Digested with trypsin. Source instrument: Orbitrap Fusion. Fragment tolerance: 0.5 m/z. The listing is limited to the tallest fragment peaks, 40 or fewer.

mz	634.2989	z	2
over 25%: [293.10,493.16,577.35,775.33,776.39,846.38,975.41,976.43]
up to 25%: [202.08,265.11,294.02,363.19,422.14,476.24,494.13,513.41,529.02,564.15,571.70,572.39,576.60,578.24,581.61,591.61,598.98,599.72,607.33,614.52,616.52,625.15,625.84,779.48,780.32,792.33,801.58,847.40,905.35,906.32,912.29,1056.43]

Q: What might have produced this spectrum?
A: YEEAPAMISEK
Probability: 0.99

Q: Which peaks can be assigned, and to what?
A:
363.19	y3
476.24	y4
607.33	y5
775.33	y7
846.38	y8
975.41	y9
293.10	b2
422.14	b3
493.16	b4
792.33	b7
905.35	b8
265.11	a2
625.15	p-H2O^2+
494.13	b4 isotope
776.39	y7 isotope
847.40	y8 isotope
906.32	b8 isotope
976.43	y9 isotope

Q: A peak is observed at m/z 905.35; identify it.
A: The signal at m/z 905.35 corresponds to b8, namely the first 8 residues (YEEAPAMI), charge 1+.

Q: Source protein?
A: Elongation factor G (fusA, A0AAC9QUZ2), residues 672 to 682.

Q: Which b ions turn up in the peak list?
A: b2, b3, b4, b7 and b8.

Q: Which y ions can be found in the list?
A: y3, y4, y5, y7, y8 and y9.